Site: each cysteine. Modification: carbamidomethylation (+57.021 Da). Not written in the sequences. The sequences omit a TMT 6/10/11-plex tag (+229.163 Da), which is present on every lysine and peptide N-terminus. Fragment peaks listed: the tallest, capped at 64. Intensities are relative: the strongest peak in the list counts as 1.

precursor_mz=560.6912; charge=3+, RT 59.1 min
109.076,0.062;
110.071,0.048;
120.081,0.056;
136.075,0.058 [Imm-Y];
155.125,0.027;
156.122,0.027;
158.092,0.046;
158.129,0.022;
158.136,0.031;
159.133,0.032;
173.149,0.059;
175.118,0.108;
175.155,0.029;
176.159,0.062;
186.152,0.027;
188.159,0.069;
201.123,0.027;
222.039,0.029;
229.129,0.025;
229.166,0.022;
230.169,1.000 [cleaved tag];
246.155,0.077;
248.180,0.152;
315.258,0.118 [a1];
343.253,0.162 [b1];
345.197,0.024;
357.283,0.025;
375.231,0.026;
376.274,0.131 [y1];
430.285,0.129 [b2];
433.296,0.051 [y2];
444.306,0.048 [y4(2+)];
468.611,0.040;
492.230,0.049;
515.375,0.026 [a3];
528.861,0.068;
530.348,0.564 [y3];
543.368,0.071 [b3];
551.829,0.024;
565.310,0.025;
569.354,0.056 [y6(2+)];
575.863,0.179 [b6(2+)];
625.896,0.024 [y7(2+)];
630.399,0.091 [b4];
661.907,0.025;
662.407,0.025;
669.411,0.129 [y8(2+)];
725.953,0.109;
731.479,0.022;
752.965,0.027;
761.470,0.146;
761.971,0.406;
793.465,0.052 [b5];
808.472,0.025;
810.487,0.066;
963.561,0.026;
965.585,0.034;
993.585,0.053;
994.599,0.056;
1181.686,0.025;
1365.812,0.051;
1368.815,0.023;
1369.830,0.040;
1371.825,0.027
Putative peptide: LSLSYKPGK
Estimated confidence: high, 99%
Runners-up: none
Mods: only the fixed ones
Formula: C70[13C]12H137N14[15N]3O19
Calculated mass: 1679.0590 Da
Cleavages seen: 8 of 8
From protein: Replication factor C subunit 1 (Rfc1, P35601)
Organism: Mus musculus
Neutral mass: 1679.052 Da

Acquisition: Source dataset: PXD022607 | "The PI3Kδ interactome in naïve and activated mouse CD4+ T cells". The sample analysed here came from Mus musculus. Affinity purification of biotin-tagged PI3K p110δ from primary mouse CD4+ T cells, compared with control purifications from BirA-only mice, identifies the p110δ interactome. Purifications from unstimulated and TCR-stimulated cells were compared, and the interactome of naïve CD4+ T cells was compared with that of IL-2-expanded T cell blasts. Three independent experiments were TMT10plex-labelled and pooled. Experimental condition: material: CD4+ T cell blasts; extract: streptavidin affinity purification; mixed: p110δ-AviTag vs control pull-down, unstimulated vs TCR-stimulated. The digest was prepared with trypsin. Fragmentation was carried out by HCD, with Q Exactive Plus as the instrument.